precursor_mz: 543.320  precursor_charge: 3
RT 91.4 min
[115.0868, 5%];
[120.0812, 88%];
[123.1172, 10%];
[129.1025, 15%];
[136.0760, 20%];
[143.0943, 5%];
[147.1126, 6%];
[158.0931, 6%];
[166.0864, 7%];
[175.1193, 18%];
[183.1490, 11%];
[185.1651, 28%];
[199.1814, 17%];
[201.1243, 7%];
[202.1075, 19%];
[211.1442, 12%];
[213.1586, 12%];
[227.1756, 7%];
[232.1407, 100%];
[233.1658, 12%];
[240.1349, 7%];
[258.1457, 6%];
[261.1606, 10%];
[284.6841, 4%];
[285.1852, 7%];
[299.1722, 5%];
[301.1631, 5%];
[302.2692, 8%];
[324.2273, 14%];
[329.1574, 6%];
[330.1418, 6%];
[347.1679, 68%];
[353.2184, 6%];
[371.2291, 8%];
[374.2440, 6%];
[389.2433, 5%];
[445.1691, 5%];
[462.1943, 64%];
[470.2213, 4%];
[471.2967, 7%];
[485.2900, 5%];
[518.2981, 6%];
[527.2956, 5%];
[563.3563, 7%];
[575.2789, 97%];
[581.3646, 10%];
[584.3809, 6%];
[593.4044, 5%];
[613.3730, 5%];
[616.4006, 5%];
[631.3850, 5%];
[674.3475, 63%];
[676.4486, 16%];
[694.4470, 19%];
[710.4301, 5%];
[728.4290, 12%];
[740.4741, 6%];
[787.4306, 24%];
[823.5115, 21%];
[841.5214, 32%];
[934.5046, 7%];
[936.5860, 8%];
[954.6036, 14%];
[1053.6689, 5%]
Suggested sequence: EKLPLLFLVIDN[+0.9840]GR
Probability correct: 99%
Not ruled out: nothing close
Modified residues: deamidation on N12 | Molecular formula: C76H126N18O21 | Intensity explained: 80% | Bond coverage: 11 of 13 | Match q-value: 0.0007 | From protein: Pyruvate dehydrogenase (PDH, D8LEK3) | Location: 272-285 | Precursor neutral mass: 1626.938 Da | Order taken from the database: E1-K2, P4-L5
Peak annotations:
  232.1407 y2+
  575.2789 y5+
  120.0812 imm(F)
  347.1679 y3+
  462.1943 y4+
  674.3475 y6+
  841.5214 b7+
  185.1651 internal LV-CO
  787.4306 y7+
  823.5115 b7-H2O+
  694.4470 b6+
  175.1193 y1+
  199.1814 internal LL-CO
  954.6036 b8+
  324.2273 internal LPL
  233.1658 internal LF-CO
  213.1586 internal LV
  211.1442 internal LP
  183.1490 internal LP-CO
  581.3646 b5+
  261.1606 internal LF
  936.5860 b8-H2O+
  371.2291 b3+
  240.1349 b2-H2O+
  934.5046 y8+
  563.3563 b5-H2O+
  227.1756 internal LL
  471.2967 internal PLLF
  584.3809 internal PLLFL
  329.1574 y3-H2O+
  374.2440 internal LLF
  158.0931 y1-NH3+
  330.1418 y3-NH3+
  258.1457 b2+
  353.2184 b3-H2O+
  445.1691 y4-NH3+
  1053.6689 b9+

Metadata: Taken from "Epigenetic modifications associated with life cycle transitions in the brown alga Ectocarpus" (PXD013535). The origin of the sample is Ectocarpus siliculosus. Proteins were proteolysed with trypsin. Spectra were recorded on Q Exactive HF-X using HCD fragmentation.